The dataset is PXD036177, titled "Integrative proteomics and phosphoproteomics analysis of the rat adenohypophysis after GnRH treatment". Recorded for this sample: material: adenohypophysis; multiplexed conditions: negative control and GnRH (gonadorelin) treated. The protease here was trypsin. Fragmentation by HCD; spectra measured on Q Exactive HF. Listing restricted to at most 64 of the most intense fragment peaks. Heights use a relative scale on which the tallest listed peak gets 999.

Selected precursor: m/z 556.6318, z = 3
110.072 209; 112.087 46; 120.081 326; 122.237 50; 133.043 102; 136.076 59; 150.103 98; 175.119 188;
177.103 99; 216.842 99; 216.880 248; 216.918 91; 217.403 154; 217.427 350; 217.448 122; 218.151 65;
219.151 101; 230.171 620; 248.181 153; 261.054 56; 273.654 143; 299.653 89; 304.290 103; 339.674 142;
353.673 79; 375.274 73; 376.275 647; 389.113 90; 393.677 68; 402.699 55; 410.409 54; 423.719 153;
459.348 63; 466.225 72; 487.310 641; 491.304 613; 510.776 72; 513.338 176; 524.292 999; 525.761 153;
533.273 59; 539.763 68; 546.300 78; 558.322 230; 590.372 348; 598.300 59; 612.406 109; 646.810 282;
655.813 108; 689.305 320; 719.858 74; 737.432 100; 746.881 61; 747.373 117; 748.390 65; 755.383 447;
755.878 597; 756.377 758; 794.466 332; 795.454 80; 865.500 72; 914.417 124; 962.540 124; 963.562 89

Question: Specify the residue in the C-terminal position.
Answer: It is lysine (K).

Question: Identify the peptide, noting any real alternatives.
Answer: [TMT6plex]-C[Carbamidomethyl]RC[Carbamidomethyl]PAGFVDK[TMT6plex] (99%)

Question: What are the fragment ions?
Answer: 112.087 = R-NH3 immonium | 120.081 = F immonium | 133.043 = C(cam) immonium | 230.171 = whole tag | 273.654 = b2²⁺ | 353.673 = b3²⁺ | 376.275 = y1 | 393.677 = b4-NH3²⁺ | 466.225 = b6²⁺ | 491.304 = y2 | 539.763 = b7²⁺ | 546.300 = b2 | 590.372 = y3 | 646.810 = b9²⁺ | 689.305 = b3-NH3 | 737.432 = y4 | 794.466 = y5 | 865.500 = y6 | 914.417 = b6-NH3 | 962.540 = y7

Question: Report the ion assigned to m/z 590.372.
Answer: Peak m/z 590.372 -> y3: the last 3 residues (VDK), charge 1+.

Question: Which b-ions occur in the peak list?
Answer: b2, b3, b6, b7 and b9.

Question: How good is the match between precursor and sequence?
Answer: m/z calculated: 556.6302. Resulting error: +2.8 ppm.

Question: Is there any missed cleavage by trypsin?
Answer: 1 (after R2).